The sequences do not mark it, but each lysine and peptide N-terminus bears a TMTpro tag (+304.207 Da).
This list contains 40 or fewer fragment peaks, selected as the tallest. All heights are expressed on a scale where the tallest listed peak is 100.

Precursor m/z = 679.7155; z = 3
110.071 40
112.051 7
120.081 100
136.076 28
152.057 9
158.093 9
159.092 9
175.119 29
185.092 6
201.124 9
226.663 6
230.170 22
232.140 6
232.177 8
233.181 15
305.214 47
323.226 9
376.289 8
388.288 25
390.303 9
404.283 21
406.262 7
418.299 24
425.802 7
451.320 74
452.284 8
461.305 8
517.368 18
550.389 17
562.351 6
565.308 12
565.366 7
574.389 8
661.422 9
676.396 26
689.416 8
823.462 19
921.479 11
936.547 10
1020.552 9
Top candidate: ISGNFLM(ox)EFQVK
ID confidence: 99%
PTMs: oxidation on M7 | Formula: C81[13C]14H151N17[15N]4O25S | Calculated monoisotopic mass: 2036.1262 Da | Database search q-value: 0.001 | Neutral mass: 2036.125 Da | Order not shown by the fragments: S2-G3, M7-Q10
Ion assignments: 120.081 = F immonium | 451.320 = y1 | 305.214 = intact tag | 676.396 = b4 | 418.299 = b1 | 823.462 = b5 | 550.389 = y2 | 936.547 = b6 | 661.422 = y3-NH3 | 390.303 = a1 | 562.351 = b3

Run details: organism=Homo sapiens. Sample details: strain: LNCaP; material: nuclear lysate. Digestion of the proteins employed trypsin. Instrument: Orbitrap Exploris 480 (fragmentation by HCD).